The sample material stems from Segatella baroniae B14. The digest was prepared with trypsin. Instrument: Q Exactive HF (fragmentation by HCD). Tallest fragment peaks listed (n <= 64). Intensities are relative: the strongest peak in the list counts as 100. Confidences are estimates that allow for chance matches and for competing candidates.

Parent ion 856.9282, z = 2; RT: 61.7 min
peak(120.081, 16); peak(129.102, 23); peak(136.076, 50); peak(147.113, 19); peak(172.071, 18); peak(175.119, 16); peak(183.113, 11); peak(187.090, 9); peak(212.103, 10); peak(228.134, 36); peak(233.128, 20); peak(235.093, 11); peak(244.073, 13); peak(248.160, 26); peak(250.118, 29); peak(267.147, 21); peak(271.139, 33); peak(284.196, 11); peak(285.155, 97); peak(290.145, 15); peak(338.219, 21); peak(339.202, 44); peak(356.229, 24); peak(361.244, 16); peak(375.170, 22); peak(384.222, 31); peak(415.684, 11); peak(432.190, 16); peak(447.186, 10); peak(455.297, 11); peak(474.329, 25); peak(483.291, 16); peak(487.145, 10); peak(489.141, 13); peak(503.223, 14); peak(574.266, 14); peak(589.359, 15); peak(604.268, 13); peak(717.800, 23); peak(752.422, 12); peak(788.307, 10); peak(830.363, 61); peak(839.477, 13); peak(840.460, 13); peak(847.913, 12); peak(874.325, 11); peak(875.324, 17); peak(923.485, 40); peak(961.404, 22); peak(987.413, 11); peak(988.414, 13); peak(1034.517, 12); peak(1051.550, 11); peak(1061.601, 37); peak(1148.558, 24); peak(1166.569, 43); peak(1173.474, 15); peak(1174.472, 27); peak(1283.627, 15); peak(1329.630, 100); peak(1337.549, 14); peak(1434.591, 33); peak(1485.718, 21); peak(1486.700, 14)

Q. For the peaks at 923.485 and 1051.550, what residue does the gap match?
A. Taking the difference yields 128.065, in agreement with glutamine (Q), residue mass 128.059.

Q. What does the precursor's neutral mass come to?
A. The expression (m/z − 1.00728) × 2 evaluates to 1711.842 Da.

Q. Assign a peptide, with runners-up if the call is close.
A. INGVYS(+27.99)QGNYDLLTK
Assignment confidence: 90%
Other possibilities: -

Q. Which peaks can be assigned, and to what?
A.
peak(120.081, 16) ?; peak(129.102, 23) y1-H2O; peak(136.076, 50) Imm-Y; peak(147.113, 19) y1; peak(172.071, 18) int(NG); peak(175.119, 16) ?; peak(183.113, 11) ?; peak(187.090, 9) ?; peak(212.103, 10) ?; peak(228.134, 36) b2; peak(233.128, 20) ?; peak(235.093, 11) ?; peak(244.073, 13) ?; peak(248.160, 26) y2; peak(250.118, 29) ?; peak(267.147, 21) b3-H2O; peak(271.139, 33) int(NGV); peak(284.196, 11) ?; peak(285.155, 97) b3; peak(290.145, 15) ?; peak(338.219, 21) ?; peak(339.202, 44) ?; peak(356.229, 24) a4; peak(361.244, 16) y3; peak(375.170, 22) ?; peak(384.222, 31) b4; peak(415.684, 11) ?; peak(432.190, 16) ?; peak(447.186, 10) ?; peak(455.297, 11) ?; peak(474.329, 25) y4; peak(483.291, 16) ?; peak(487.145, 10) ?; peak(489.141, 13) ?; peak(503.223, 14) ?; peak(574.266, 14) ?; peak(589.359, 15) y5; peak(604.268, 13) ?; peak(717.800, 23) ?; peak(752.422, 12) y6; peak(788.307, 10) ?; peak(830.363, 61) b8-NH3; peak(839.477, 13) ?; peak(840.460, 13) ?; peak(847.913, 12) ?; peak(874.325, 11) ?; peak(875.324, 17) ?; peak(923.485, 40) y8; peak(961.404, 22) ?; peak(987.413, 11) ?; peak(988.414, 13) ?; peak(1034.517, 12) y9-NH3; peak(1051.550, 11) y9; peak(1061.601, 37) ?; peak(1148.558, 24) y10-H2O; peak(1166.569, 43) y10; peak(1173.474, 15) ?; peak(1174.472, 27) ?; peak(1283.627, 15) ?; peak(1329.630, 100) y11; peak(1337.549, 14) ?; peak(1434.591, 33) ?; peak(1485.718, 21) y13; peak(1486.700, 14) ?